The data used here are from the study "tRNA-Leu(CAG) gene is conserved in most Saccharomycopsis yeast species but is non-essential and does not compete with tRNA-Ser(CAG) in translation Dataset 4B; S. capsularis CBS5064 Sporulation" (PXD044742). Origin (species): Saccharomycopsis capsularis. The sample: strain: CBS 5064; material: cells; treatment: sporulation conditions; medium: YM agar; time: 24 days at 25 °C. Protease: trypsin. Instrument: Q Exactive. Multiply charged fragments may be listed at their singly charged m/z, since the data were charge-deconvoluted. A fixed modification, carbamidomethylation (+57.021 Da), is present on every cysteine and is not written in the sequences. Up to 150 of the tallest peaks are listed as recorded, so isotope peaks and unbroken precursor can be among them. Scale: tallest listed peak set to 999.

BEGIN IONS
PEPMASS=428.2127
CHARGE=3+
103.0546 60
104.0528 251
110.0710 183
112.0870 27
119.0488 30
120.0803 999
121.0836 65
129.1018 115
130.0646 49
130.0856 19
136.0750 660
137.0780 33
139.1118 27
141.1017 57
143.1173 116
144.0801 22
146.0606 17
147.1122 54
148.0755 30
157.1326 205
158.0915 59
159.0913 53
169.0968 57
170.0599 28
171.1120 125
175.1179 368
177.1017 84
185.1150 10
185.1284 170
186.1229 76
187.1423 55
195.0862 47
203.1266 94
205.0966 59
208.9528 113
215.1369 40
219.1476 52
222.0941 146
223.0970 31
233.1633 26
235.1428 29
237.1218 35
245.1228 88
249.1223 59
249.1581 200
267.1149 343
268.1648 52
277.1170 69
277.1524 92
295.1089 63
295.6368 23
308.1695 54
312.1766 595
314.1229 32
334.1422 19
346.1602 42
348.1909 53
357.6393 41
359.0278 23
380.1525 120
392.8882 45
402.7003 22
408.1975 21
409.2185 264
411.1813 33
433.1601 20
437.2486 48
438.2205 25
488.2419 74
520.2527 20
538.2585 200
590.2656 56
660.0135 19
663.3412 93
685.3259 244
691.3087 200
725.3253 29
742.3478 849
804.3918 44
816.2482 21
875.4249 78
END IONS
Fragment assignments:
y1 +R 175.1179
y2 +H 312.1766
y4 +YD 590.2656
y4++ 295.6368
y5 +T 691.3087
y5++ 346.1602
y6 +L 804.3918
y6++ 402.7003
y7 +A 875.4249
y7++ 438.2205
b2 +MY 295.1089
b3 +L 408.1975
y1-NH3 158.0915
y3-H2O++ 205.0966
a2 267.1149
int YLA 348.1909
M immonium 104.0528
H immonium 110.0710
R-NH3 immonium 112.0870
Y immonium 136.0750
Y immonium 13C 137.0780
Ranking:
  MYLALTYDHR: very high
Chemical formula: C58H87N15O16S
Share of listed intensity explained: 35%
From protein: dihydrolipoyllysine-residue succinyltransferase (DASC09_058470, A0AAV5QUA5)
Precursor neutral mass: 1281.616 Da
Termini: one end was not made by the enzyme
Residues whose order the peaks leave open: M1-Y2, Y7-D8